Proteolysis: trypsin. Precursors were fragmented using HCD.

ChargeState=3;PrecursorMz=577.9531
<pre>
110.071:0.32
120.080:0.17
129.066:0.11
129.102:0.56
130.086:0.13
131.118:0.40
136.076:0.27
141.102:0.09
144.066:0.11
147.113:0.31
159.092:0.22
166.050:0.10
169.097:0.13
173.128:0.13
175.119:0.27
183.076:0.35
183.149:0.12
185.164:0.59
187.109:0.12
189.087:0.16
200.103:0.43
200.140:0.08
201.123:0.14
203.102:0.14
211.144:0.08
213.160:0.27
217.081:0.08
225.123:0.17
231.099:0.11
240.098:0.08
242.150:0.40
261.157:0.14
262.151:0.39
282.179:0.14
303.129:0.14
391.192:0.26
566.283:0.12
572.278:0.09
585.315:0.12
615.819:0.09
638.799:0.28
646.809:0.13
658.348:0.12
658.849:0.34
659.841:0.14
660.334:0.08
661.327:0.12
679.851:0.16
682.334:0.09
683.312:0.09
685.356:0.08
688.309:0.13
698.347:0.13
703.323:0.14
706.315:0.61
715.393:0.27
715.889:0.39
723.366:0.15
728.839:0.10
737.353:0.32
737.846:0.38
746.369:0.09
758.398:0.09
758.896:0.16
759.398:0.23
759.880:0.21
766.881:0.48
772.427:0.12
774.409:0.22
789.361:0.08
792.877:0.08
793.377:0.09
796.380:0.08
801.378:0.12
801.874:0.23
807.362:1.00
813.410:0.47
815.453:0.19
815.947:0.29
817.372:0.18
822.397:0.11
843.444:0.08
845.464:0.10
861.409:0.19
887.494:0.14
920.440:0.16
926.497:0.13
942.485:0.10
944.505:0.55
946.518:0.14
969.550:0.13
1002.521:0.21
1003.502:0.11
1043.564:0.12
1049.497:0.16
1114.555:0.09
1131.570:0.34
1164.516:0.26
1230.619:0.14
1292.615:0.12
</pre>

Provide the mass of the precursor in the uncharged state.
Take the m/z, subtract 1.00728, multiply what remains by 3, and you get 1730.837 Da.

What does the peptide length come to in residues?
The peptide has 16 residues.

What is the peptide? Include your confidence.
AQSSGAVEDILDRENK
Estimated confidence: secure

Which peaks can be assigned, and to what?
129.102	y1-H2O
766.881	y14++
200.103	b2
183.076	b2-NH3
1131.570	y9
147.113	y1
774.409	y6
1002.521	y8
679.851	y12++
723.366	y13++
261.157	y2
887.494	y7
130.086	y1-NH3
661.327	y5
566.283	y9++
822.397	y15-NH3++
615.819	y10++
793.377	b15++
572.278	parent-NH3+++

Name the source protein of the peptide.
BET1-like protein (Bet1l, O35153, Mus musculus), residues 7 to 22; it is shared, with other genes numbering 1.

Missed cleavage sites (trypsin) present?
No cut occurred after R13, so the count is 1.

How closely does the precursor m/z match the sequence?
Theory gives m/z 577.9551; the error is then -3.5 ppm.